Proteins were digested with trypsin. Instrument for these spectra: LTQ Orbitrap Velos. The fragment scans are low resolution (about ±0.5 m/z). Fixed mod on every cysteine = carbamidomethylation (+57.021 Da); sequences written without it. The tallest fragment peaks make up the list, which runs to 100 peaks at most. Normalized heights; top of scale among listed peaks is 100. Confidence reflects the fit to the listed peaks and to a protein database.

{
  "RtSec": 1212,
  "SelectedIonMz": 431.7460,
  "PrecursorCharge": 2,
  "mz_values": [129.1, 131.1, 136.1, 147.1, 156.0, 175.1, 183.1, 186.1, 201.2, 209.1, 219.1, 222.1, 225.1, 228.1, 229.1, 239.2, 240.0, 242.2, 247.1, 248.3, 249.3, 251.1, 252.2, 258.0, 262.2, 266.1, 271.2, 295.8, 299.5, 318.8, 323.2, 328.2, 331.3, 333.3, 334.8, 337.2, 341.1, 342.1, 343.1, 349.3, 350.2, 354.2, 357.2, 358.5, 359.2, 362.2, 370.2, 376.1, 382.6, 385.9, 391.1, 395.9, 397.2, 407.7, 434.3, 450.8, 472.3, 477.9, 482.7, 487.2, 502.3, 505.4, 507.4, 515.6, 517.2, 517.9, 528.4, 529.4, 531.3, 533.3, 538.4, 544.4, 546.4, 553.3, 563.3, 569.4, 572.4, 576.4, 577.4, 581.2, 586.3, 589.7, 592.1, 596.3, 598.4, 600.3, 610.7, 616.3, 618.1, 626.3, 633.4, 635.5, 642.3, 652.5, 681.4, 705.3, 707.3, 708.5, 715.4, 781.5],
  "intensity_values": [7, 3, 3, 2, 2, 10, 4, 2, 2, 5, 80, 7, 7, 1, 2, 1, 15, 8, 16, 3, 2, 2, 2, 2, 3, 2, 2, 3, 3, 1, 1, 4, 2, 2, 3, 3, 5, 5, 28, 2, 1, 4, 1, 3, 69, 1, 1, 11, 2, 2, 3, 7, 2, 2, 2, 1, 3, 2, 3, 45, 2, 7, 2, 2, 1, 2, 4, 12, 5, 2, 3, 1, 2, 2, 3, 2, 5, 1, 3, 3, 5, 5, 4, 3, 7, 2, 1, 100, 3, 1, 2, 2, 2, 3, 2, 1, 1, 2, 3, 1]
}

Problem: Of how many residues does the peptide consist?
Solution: Residue count: 7.

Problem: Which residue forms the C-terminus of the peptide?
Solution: R, arginine.

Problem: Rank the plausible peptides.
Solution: FVEKPSR (confident, 99%)

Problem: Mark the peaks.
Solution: y5 at 616.3; a2 at 219.1; y3 at 359.2; y4 at 487.2; b2 at 247.1; b3 at 376.1; y1 at 175.1; y5-H2O at 598.4; y3-H2O at 341.1; y2 at 262.2; y6 at 715.4

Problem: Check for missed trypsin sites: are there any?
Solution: No, none.